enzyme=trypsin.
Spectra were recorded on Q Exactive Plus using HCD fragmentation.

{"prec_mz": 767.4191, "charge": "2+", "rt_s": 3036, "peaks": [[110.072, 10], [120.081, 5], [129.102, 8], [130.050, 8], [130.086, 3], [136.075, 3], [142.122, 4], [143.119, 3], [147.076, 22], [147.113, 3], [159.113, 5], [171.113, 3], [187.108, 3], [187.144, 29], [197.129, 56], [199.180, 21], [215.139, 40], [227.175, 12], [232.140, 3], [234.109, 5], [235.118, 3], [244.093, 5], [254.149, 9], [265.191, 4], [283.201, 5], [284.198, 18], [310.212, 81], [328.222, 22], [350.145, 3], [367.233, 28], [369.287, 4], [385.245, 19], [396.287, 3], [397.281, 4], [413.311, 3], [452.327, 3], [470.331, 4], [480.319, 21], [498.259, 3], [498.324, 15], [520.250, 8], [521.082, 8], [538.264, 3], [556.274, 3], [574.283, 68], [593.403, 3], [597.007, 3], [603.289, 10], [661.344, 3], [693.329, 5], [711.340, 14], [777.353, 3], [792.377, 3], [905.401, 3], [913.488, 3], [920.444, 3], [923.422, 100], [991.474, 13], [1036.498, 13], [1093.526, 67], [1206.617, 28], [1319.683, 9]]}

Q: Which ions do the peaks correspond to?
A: 110.072 [immonium H]; 130.050 [y1-17]; 143.119 [internal LG-28]; 147.076 [y1]; 159.113 [internal VS-28]; 171.113 [internal LG]; 187.108 [internal VS]; 187.144 [a2]; 197.129 [b2-18]; 199.180 [internal LL-28]; 215.139 [b2]; 227.175 [internal LL]; 234.109 [y2]; 235.118 [internal HP]; 254.149 [internal PGV]; 284.198 [internal LLG]; 310.212 [b3-18]; 328.222 [b3]; 350.145 [internal PDH]; 385.245 [internal TLLG]; 397.281 [internal LLGL]; 470.331 [a5]; 480.319 [b5-18]; 498.324 [b5]; 538.264 [y11-18^2]; 556.274 [y6-18]; 574.283 [y6]; 593.403 [b6-18]; 603.289 [internal PDHPGV]; 693.329 [y7-18]; 711.340 [y7]; 905.401 [y9-18]; 923.422 [y9]; 1036.498 [y10]; 1093.526 [y11]; 1206.617 [y12]; 1319.683 [y13]

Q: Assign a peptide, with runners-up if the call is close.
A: ITLLGLPDHPGVSSQ
Assignment confidence: 99%

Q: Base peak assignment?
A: m/z 923.422 is due to y9, that is, the last 9 residues (PDHPGVSSQ), charge 1+.